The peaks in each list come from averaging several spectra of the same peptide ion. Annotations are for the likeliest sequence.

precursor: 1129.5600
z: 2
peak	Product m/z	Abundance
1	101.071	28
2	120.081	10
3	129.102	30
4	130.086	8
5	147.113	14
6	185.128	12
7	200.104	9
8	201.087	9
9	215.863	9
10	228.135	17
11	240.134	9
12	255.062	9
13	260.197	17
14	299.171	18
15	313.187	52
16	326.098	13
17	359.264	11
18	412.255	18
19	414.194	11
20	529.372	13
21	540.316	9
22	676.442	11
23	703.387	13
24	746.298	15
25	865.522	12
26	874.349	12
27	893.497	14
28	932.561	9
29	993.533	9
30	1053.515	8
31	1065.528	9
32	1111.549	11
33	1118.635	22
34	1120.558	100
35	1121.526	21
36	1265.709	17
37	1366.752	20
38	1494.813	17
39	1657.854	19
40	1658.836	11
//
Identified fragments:
y1 147.113
y2 260.197
y3 359.264
y5 529.372
y6 676.442
y8 932.561
y9 1118.635
y10 1265.709
y11 1366.752
y12 1494.813
y1-H2O 129.102
y1-NH3 130.086
b6-H2O 746.298
prec-H2O(2+) 1120.558
internal-AE 201.087
Imm-Q 101.071
Imm-F 120.081
First choice: DDAEKY(+42.01)QTFWQQFGLVLK
Confidence in the match: high, 99%
Formula: C106H152N24O31
Matched intensity: 52%
Bond coverage: 10 of 17
Source protein: Chaperone protein HtpG (htpG, P0A6Z3)
Protein's organism: Escherichia coli
Order not shown by the fragments: D1-Y6, G14-L15

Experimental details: The sample comes from Escherichia coli. Peptide fragmentation: HCD.